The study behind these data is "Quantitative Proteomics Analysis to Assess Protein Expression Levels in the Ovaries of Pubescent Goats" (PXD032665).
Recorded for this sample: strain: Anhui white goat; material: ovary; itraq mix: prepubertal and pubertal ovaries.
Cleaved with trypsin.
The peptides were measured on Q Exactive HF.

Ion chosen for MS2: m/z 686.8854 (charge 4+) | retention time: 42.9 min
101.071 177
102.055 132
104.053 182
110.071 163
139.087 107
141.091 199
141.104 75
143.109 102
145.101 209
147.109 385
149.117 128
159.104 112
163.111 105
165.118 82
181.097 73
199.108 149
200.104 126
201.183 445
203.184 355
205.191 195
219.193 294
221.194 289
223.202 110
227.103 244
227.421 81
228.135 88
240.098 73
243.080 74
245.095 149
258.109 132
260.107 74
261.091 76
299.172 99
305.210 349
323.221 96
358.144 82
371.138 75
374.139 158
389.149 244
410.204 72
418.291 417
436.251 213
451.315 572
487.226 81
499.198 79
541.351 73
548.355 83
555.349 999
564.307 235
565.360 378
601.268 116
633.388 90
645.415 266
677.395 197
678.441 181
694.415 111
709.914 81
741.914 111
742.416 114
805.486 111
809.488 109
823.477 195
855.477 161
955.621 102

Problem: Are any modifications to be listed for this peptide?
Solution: Yes, it carries an iTRAQ 8-plex tag on the N-terminus, an iTRAQ 8-plex tag on K4, oxidation on M6 and an iTRAQ 8-plex tag on K15.

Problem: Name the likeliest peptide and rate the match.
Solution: (itraq8)-MQLK(itraq8)PM(ox)EINPEMLNK(itraq8) (secure)

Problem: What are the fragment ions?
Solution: immonium Q 101.071 | immonium E 102.055 | immonium M 104.053 | whole tag 305.210 | internal PEM 358.144 | internal PM(ox)E 374.139 | b1 436.251 | y1 451.315 | b4^2 555.349 | b2 564.307 | y2 565.360 | b3 677.395 | y3 678.441 | b7^2 741.914 | b7^2+i 742.416 | y4 809.488 | b9^2 855.477

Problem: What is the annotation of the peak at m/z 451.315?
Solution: The peak at m/z 451.315 is assigned to y1, which represents the last residue (K), charge 1+.